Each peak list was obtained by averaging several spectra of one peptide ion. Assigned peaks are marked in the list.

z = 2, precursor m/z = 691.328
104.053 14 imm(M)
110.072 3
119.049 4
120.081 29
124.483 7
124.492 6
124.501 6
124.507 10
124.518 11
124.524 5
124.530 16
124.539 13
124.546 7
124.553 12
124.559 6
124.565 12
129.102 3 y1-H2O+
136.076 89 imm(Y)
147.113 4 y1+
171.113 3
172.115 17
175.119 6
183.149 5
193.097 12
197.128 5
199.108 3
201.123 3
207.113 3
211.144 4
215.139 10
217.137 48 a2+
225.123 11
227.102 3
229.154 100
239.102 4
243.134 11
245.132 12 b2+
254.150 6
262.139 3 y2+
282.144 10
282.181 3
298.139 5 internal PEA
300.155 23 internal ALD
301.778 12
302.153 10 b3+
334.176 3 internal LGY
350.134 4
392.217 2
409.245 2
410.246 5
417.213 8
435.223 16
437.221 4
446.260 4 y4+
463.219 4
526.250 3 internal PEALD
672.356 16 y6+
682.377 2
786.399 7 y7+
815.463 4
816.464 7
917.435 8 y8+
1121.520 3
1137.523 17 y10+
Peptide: MLGYMNPEALDK, secure
Modified residues: none; Molecular formula: C60H96N14O19S2; Monoisotopic mass: 1380.6418 Da; Share of listed intensity explained: 38%; Protein: Histidine biosynthesis bifunctional protein HisIE (hisI, P06989); Position in protein: 33-44; Taxon: Escherichia coli; Residues whose order the peaks leave open: M1-L2, P7-E8, A9-L10

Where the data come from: organism=Escherichia coli. The fragments were produced by HCD.